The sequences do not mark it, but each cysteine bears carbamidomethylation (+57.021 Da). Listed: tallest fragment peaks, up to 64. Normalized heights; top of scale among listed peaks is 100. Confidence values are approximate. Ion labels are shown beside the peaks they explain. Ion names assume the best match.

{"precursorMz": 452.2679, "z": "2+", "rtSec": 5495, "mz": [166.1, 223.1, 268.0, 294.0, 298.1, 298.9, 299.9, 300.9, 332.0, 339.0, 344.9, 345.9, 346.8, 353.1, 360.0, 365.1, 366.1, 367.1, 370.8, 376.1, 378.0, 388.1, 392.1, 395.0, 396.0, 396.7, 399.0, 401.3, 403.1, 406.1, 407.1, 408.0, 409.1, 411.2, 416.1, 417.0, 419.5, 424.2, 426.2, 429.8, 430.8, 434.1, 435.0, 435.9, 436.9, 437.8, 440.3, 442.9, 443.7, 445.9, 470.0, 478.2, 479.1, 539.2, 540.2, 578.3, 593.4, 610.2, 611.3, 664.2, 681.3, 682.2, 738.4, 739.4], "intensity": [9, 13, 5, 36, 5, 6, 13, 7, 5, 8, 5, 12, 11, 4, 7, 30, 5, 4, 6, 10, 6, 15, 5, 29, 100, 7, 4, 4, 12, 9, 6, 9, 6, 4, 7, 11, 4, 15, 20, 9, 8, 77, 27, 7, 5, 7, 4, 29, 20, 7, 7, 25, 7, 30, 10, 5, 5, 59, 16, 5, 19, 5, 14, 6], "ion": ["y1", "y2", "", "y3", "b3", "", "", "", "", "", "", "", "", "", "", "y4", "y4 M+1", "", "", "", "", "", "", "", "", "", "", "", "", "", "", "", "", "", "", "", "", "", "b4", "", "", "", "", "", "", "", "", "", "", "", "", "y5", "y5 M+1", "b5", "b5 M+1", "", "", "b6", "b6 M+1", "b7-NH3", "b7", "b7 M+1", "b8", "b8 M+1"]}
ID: ILAQLAAGF
Probability: 99%
Lower-ranked matches: n/a
Molecular formula: C43H70N10O11
Calculated mass: 902.5226 Da
Precursor mass error: -1.4 ppm
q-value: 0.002
Source protein: Protease HtpX (htpX, P65813)
Residues: 169-177
Protein's organism: Escherichia coli
Measured neutral mass: 902.521 Da
Specificity: one end was not made by the enzyme

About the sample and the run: The sample was taken from Escherichia coli. Recorded for this sample: method: C18 nanoLC, Orbitrap Fusion Lumos, positive mode, DDA CID. The enzyme used for digestion was trypsin. Which fragmentation method? CID. Fragment m/z values are accurate only to about 0.5.